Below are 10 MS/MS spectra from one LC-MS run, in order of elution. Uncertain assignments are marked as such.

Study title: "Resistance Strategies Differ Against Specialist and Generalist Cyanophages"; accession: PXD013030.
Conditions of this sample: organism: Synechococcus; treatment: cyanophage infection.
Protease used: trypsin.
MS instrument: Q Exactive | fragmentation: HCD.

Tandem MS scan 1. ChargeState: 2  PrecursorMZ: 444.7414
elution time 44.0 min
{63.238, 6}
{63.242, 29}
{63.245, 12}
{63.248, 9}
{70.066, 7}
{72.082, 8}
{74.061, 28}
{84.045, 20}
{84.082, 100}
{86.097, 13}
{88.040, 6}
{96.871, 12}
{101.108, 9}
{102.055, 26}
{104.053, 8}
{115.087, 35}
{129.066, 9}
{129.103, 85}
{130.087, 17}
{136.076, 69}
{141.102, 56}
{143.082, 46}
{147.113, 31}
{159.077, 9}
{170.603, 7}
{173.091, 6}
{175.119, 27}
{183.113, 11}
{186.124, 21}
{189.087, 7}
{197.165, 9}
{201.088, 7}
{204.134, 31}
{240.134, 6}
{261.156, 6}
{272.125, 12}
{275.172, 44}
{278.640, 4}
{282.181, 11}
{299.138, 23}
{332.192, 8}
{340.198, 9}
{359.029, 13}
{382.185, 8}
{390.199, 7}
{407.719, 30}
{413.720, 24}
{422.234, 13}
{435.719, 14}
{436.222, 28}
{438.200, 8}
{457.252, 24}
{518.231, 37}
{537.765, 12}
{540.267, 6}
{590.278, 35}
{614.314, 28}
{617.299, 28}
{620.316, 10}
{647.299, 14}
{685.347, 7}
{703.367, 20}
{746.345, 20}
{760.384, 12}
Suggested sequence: K[Carbamidomethyl]LAEDAGK
Match confidence: tentative, 40%
Competing matches: [Carbamidomethyl]-KLAEDAGK, doubtful, 30%
The fragments leave the site open.
Identified fragments, taking the likeliest candidate:
mz,ion
84.045,E-H2O immonium
84.082,K-NH3 immonium
86.097,L/I immonium
88.040,D immonium
101.108,K immonium
102.055,E immonium
129.103,y1-H2O+
130.087,y1-NH3+
147.113,y1+
186.124,y2-H2O+
204.134,y2+
275.172,y3+
282.181,b2-NH3+
390.199,y4+
590.278,y6+
614.314,b5+
685.347,b6+
703.367,y7+

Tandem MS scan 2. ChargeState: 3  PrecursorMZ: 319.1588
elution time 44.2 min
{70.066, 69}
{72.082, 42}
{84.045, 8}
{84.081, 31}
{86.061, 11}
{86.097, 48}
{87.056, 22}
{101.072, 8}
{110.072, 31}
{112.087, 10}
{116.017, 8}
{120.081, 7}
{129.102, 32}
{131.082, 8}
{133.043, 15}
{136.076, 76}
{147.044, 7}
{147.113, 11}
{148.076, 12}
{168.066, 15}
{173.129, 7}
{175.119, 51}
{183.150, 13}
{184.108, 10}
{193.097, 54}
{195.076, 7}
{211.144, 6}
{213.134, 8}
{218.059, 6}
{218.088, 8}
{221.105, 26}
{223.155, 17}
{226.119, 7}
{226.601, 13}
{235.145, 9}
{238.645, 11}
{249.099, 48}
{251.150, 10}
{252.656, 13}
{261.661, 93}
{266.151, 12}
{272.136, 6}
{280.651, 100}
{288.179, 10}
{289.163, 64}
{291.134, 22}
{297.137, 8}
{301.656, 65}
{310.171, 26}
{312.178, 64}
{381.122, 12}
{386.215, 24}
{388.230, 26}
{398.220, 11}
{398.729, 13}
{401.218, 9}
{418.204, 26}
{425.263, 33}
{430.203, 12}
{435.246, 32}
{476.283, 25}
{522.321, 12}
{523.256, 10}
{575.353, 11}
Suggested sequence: C[Carbamidomethyl]GYVSNKK
Match confidence: tentative, 40%
Identified fragments:
mz,ion
72.082,V immonium
84.081,K-NH3 immonium
87.056,N immonium
129.102,y1-H2O+
133.043,a1+
136.076,Y immonium
147.113,y1+
218.059,b2+
238.645,y4++
288.179,y5++
381.122,b3+
398.220,y7++
476.283,y4+
575.353,y5+

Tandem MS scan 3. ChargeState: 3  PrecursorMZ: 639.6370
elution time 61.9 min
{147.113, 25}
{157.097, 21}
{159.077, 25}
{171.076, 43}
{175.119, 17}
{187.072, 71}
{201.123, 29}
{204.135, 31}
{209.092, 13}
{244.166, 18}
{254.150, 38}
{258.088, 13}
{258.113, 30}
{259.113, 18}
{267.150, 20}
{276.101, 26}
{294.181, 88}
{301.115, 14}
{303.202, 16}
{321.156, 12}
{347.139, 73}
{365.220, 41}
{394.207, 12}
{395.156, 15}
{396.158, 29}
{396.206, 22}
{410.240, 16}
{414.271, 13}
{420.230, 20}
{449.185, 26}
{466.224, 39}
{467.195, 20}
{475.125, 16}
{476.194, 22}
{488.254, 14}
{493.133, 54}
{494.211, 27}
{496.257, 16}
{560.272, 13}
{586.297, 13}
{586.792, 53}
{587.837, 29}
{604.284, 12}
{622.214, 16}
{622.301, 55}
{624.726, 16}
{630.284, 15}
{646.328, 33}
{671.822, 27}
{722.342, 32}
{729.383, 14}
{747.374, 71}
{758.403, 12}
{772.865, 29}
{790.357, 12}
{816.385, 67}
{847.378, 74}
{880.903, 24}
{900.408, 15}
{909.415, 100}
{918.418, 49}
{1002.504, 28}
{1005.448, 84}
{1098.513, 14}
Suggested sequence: no confident match

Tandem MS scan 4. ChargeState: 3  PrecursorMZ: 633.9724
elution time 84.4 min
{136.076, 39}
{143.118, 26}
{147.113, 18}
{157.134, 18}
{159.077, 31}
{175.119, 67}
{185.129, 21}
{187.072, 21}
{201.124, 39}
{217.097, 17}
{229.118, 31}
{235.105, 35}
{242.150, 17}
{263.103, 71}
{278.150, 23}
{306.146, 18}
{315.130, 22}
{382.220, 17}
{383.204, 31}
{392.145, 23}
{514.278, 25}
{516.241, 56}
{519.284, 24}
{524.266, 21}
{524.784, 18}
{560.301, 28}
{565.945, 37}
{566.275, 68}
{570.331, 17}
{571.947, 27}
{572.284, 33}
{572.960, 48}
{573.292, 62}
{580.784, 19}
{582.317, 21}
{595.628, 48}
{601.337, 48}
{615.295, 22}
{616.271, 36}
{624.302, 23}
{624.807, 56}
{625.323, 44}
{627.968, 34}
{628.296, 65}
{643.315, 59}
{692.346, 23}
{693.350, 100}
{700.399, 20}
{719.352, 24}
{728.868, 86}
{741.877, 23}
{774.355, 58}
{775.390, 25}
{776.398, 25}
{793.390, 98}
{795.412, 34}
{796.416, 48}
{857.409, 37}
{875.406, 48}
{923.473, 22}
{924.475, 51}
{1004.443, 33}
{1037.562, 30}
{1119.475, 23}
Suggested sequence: N[Deamidated]AQEAHEAIRPSGESFR
Match confidence: fairly confident, 85%
Molecular formula: C79H122N26O29; Matched intensity: 29%
Identified fragments:
mz,ion
159.077,a2+
175.119,y1+
187.072,b2+
315.130,b3+
524.784,y9++
560.301,y10++
571.947,y15+++
572.284,y15+++ isotope
595.628,y16+++
627.968,parent-H2O+++
628.296,parent-NH3+++
693.350,y12++
728.868,y13++
793.390,y14++

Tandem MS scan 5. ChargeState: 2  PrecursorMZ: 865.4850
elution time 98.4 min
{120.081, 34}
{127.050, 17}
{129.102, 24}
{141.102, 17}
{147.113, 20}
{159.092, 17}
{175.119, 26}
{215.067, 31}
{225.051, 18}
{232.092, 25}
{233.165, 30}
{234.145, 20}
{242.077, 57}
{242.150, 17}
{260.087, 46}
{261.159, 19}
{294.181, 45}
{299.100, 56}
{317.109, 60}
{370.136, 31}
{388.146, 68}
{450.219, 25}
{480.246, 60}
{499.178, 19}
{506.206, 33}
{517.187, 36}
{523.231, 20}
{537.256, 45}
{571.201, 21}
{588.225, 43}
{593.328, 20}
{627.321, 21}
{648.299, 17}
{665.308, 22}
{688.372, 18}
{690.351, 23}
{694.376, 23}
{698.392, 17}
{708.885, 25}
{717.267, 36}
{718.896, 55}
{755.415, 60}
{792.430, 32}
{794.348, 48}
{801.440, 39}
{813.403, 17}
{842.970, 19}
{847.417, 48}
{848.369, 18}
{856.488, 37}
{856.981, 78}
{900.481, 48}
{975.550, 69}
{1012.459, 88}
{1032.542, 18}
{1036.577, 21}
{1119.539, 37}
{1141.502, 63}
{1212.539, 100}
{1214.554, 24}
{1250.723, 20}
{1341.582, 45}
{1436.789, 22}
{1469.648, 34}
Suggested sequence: no peptide assigned

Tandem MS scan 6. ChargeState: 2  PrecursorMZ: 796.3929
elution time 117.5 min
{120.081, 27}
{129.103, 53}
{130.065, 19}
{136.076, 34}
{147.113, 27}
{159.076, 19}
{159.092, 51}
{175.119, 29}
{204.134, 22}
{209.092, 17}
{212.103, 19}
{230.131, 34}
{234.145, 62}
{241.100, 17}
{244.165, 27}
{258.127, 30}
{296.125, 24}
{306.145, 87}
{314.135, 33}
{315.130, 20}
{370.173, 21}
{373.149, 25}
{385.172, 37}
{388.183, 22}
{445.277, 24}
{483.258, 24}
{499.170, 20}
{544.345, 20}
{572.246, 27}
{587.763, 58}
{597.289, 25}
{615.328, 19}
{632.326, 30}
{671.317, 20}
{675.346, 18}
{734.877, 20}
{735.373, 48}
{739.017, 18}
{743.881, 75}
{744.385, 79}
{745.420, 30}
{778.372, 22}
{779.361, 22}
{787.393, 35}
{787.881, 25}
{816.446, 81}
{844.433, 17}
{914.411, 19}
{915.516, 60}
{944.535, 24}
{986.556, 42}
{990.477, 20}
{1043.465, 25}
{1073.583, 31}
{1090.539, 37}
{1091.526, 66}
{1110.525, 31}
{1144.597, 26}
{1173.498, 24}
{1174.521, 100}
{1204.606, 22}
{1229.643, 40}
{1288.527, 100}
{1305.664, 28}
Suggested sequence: SAQTLTEDQ[Deamidated]QAALSK
Match confidence: doubtful, 35%
Competing matches: SAQTLTEDQQ[Deamidated]AALSK, doubtful, 30%
The fragments leave the site open.
Identified fragments, taking the likeliest candidate:
mz,ion
129.103,y1-H2O+
147.113,y1+
159.076,b2+
234.145,y2+
370.173,b4-H2O+
388.183,b4+
483.258,b5-H2O+
787.393,parent-H2O++
787.881,parent-NH3++
990.477,y9+
1091.526,y10+
1174.521,b11+
1204.606,y11+
1305.664,y12+

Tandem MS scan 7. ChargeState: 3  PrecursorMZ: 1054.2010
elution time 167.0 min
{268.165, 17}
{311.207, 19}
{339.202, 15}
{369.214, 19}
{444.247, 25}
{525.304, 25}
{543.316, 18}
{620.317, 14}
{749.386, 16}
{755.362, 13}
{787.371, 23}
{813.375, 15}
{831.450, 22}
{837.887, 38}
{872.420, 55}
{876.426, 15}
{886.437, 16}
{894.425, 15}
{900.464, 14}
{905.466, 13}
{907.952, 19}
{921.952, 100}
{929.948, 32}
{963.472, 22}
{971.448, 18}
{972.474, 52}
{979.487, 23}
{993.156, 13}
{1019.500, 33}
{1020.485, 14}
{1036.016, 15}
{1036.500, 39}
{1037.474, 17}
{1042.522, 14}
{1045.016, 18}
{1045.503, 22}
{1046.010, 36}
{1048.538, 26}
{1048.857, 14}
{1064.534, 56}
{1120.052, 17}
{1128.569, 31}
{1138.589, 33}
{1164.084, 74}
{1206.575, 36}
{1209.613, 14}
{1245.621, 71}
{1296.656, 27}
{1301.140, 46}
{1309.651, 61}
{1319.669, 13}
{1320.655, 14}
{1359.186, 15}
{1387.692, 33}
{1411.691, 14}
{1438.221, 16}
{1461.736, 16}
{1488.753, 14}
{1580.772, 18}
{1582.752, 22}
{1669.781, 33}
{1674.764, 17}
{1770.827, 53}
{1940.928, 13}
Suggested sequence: ALTTGVQYAQGLVALGGDDEQLEK[Carbamidomethyl]DNNKR
Match confidence: doubtful, 30%
Competing matches: ALTTGVQYAQGLVALGGDDEQLEKDNNK[Carbamidomethyl]R, doubtful, 30%; ALTTGVQYAQGLVALGGDDEQLEKD[Carbamidomethyl]NNKR, doubtful, 10%
The fragments leave the site open.
Identified fragments, taking the likeliest candidate:
mz,ion
268.165,b3-H2O+
369.214,b4-H2O+
444.247,b5+
525.304,b6-H2O+
543.316,b6+
831.450,y6+
837.887,y14++
894.425,y15++
905.466,b9+
929.948,y16++
979.487,y17++
1036.016,y18++
1048.538,parent-NH3+++
1064.534,y19++
1120.052,y20-NH3++
1128.569,y20++
1164.084,y21++
1245.621,y22++
1301.140,y23-NH3++
1309.651,y23++
1359.186,y24++
1387.692,y25++
1438.221,y26++
1488.753,y27++
1674.764,y14+
1770.827,y15-NH3+
1940.928,y17-NH3+

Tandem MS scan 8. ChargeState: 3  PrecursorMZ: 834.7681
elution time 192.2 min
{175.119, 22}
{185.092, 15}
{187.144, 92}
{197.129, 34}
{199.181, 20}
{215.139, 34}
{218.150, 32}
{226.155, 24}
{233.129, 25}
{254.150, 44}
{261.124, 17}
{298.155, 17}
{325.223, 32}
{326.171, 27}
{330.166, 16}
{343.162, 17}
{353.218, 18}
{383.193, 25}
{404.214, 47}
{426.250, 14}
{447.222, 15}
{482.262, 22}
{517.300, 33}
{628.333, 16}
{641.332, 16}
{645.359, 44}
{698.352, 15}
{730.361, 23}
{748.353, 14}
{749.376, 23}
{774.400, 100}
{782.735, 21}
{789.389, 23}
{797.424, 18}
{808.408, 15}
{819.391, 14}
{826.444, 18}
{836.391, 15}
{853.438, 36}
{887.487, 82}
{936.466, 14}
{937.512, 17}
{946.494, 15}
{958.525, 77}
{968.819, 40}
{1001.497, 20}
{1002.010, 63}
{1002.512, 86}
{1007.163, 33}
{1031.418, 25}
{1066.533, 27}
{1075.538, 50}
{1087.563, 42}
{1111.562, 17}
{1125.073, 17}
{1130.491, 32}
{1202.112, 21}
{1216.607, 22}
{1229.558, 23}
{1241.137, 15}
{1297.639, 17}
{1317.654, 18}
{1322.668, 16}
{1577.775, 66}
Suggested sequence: VGPVEW[Oxidation]LKPYTEEALEQLGEAK
Match confidence: leaning, 75%
Identified fragments:
mz,ion
197.129,PV internal
218.150,y2+
226.155,a3+
233.129,PY-CO internal
254.150,b3+
261.124,PY internal
325.223,a4+
326.171,PVE internal
330.166,y3-NH3+
353.218,b4+
383.193,GPVE internal
404.214,y4+
482.262,b5+
517.300,y5+
628.333,y6-NH3+
641.332,PVEW[Oxidation]L internal
645.359,y6+
774.400,y7+
782.735,y20+++
789.389,y14++
797.424,b7+
808.408,b14++
853.438,y15++
887.487,y8+
958.525,y9+
1002.010,y17-H2O++
1002.512,y17-NH3++
1066.533,y18-H2O++
1075.538,y18++
1087.563,y10+
1125.073,y19++
1202.112,y21++
1216.607,y11+
1317.654,y12+
1577.775,y14+

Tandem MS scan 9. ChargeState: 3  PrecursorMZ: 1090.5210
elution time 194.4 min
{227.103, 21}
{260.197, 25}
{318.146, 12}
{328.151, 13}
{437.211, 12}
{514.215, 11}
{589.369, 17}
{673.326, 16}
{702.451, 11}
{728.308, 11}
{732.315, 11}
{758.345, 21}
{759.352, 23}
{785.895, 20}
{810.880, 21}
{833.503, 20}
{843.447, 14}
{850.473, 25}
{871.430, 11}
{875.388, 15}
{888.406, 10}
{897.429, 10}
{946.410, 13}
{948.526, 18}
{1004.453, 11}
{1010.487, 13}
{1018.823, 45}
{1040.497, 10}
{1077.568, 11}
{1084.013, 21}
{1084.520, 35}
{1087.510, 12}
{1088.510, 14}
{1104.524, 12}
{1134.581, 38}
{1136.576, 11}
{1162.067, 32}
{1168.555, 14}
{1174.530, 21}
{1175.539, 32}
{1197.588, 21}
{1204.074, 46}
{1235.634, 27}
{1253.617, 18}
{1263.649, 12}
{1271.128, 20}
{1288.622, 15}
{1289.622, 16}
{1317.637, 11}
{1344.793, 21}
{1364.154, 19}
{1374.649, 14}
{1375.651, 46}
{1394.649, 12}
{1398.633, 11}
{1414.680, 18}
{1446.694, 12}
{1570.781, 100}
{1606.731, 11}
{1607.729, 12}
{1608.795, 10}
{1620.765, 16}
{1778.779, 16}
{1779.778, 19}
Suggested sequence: VDPETGEFAGVFSAIQPSDSDM[Oxidation]GGREVVDIK picked at isotope +1
Match confidence: fairly confident, 85%
Molecular formula: C140H218N36O52S; Matched intensity: 28%
Identified fragments:
mz,ion
260.197,y2+
328.151,PET internal
514.215,PETGE internal
728.308,b7+
810.880,y15++
875.388,b8+
946.410,b9+
1010.487,y19++
1018.823,y29+++
1084.013,y20++
1084.520,parent-NH3+++
1162.067,y22++
1197.588,y23++
1271.128,y24++
1364.154,y26++
1414.680,y27++
1620.765,y15+

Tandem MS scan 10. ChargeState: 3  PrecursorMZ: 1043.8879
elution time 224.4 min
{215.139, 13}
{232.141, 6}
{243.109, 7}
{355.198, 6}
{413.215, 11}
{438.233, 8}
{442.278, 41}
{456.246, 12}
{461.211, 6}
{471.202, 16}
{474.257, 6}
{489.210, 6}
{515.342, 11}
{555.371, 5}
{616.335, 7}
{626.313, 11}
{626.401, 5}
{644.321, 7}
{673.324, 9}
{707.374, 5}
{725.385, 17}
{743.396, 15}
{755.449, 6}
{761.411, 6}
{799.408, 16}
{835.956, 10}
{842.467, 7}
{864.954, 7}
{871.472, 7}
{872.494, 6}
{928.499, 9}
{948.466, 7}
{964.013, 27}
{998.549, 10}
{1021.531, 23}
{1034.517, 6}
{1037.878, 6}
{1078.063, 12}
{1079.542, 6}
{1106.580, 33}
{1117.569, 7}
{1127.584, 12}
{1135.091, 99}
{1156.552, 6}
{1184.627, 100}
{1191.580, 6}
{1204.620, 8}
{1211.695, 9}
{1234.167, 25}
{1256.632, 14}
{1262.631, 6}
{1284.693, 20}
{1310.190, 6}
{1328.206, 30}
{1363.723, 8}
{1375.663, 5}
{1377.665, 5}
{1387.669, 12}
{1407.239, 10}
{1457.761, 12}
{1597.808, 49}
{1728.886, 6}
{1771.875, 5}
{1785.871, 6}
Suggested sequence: TLTSASTVVGGLDANAPQTISGAAALMDALRR picked at isotope +1
Match confidence: confident, 99%
Molecular formula: C131H226N40O46S; Matched intensity: 58%
Identified fragments:
mz,ion
215.139,b2+
456.246,b5-H2O+
474.257,b5+
515.342,y4+
616.335,y12++
644.321,b7-H2O+
743.396,b8-H2O+
761.411,b8+
835.956,y16++
842.467,b9-H2O+
871.472,y17++
928.499,y18++
964.013,y19++
998.549,y9-H2O+
1021.531,y20++
1037.878,parent-NH3+++
1078.063,y21++
1106.580,y22++
1135.091,y23++
1184.627,y24++
1234.167,y25++
1284.693,y26++
1328.206,y27++
1363.723,y28++
1407.239,y29++
1457.761,y30++